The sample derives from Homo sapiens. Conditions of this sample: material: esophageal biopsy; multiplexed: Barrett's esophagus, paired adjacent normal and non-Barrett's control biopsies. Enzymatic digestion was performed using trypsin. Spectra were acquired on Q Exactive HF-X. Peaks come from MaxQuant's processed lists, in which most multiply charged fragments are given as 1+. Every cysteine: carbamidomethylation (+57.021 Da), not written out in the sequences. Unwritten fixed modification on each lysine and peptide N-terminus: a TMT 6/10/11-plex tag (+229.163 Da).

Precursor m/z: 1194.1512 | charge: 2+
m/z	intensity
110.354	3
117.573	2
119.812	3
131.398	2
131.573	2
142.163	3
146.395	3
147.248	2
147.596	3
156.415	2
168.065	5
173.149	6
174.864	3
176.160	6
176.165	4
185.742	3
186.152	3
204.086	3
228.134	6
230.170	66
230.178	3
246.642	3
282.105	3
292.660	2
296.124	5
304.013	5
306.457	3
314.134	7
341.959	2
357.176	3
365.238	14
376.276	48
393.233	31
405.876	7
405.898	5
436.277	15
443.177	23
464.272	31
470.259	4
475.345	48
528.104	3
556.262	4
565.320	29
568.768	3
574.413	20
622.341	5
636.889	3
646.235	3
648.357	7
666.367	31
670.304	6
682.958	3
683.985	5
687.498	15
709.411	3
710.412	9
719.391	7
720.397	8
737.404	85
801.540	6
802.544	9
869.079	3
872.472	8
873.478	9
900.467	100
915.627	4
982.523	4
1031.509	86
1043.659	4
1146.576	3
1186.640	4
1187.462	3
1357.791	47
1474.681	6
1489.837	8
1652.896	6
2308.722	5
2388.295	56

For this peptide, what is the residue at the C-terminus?
Lysine (K).

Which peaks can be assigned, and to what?
y(1)+ +K = 376.276, y(2)+ +V = 475.345, y(3)+ +V = 574.413, y(4)+ +L = 687.498, y(5)+ +N = 801.540, y(7)+ +EI = 1043.659, b(1)+ +Y = 393.233, b(2)+ +A = 464.272, b(3)+ +T = 565.320, b(4)+ +T = 666.367, b(5)+ +A = 737.404, b(6)+ +Y = 900.467, b(7)+ +M = 1031.509, b(4)-H2O+ = 648.357, b(5)-H2O+ = 719.391, a(1)+ = 365.238, a(2)+ = 436.277, a(5)+ = 709.411, a(6)+ = 872.472, IN internal = 228.134, PSE-H2O internal = 296.124, PSE internal = 314.134, EIN internal = 357.176, PSEE internal = 443.177, EINL internal = 470.259, PSEEI internal = 556.262, PSEEIN internal = 670.304, intact tag = 230.170, a(6)+ isotope = 873.478

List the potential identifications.
YATTAYMPSEEINLVVK - 0.99

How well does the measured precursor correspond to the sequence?
Error +0.8 ppm vs. calculated m/z 1194.1503.